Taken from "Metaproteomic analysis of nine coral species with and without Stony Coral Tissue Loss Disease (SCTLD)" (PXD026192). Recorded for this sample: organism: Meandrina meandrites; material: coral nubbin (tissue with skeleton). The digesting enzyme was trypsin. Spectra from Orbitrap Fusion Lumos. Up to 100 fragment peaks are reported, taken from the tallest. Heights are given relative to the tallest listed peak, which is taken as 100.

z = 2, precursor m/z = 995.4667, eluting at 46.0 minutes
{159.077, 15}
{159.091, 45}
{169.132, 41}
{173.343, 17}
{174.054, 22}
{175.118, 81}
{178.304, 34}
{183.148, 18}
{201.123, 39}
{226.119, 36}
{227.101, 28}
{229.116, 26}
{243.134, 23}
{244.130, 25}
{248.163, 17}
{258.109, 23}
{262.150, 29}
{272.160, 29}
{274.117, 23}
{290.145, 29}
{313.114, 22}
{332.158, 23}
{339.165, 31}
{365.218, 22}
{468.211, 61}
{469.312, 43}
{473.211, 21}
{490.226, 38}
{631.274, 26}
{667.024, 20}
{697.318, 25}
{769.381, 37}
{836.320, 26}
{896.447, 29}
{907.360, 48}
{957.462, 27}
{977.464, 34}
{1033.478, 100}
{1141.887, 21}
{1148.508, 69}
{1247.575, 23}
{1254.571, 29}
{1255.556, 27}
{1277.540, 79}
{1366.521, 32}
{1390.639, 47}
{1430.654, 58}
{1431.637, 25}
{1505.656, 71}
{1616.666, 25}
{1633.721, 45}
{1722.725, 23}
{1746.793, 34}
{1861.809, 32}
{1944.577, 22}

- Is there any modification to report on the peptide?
  No modification to report.

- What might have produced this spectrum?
  KDIQDLEDSLEEEEAAR, 0.99

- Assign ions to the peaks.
  1033.478	y9
175.118	y1
1277.540	y11
1505.656	y13
1148.508	y10
1390.639	y12
1633.721	y14
226.119	b2-H2O
1746.793	y15
1861.809	y16
227.101	b2-NH3
957.462	b8
1616.666	y14-NH3
244.130	b2

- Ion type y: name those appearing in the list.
  y1, y9, y10, y11, y12, y13, y14, y15 and y16.

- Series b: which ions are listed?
  b2 and b8.

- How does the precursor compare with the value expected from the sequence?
  Using the theoretical m/z of 995.4660, one obtains an error of +0.7 ppm.

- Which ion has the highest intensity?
  That peak, m/z 1033.478, is y9: the last 9 residues (SLEEEEAAR), charge 1+.